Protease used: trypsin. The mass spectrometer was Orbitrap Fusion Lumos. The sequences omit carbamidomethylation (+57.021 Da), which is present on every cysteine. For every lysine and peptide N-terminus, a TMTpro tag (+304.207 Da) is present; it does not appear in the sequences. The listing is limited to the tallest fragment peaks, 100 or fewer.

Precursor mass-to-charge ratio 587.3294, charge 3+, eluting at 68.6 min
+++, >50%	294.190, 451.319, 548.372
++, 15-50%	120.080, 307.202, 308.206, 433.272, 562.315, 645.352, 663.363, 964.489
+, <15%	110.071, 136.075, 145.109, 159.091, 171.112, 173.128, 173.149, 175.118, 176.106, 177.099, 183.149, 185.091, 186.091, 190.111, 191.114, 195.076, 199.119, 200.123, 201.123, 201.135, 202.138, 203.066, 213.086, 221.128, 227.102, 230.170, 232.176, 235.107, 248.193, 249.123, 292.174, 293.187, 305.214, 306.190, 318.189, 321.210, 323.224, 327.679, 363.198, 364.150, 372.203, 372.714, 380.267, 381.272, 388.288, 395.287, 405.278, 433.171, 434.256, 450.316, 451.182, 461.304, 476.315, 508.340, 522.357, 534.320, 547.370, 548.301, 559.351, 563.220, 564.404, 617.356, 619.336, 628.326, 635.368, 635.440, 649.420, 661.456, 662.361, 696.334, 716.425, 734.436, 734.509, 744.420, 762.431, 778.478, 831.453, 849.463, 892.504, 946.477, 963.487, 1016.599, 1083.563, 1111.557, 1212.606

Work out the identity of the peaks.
{"451.319": "y1", "548.372": "y2", "649.420": "y3", "433.272": "b1", "562.315": "b2", "663.363": "b3", "762.431": "b4", "849.463": "b5", "964.489": "b6", "1111.557": "b7", "1212.606": "b8", "778.478": "y4-H2O", "645.352": "b3-H2O", "744.420": "b4-H2O", "831.453": "b5-H2O", "946.477": "b6-H2O", "405.278": "a1", "534.320": "a2", "635.368": "a3", "734.436": "a4", "1083.563": "a7", "173.128": "int(TV-CO)", "201.123": "int(TV)", "203.066": "int(SD)", "221.128": "int(FT-CO)", "249.123": "int(FT)", "364.150": "int(DFT)", "451.182": "int(SDFT)", "120.080": "imm. F", "305.214": "intact tag"}

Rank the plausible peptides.
QETVSDFTPK
ID confidence: 99%

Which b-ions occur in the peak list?
b1, b2, b3, b4, b5, b6, b7 and b8.

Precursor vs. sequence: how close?
The mass error is +0.8 ppm, as the calculated m/z is 587.3289.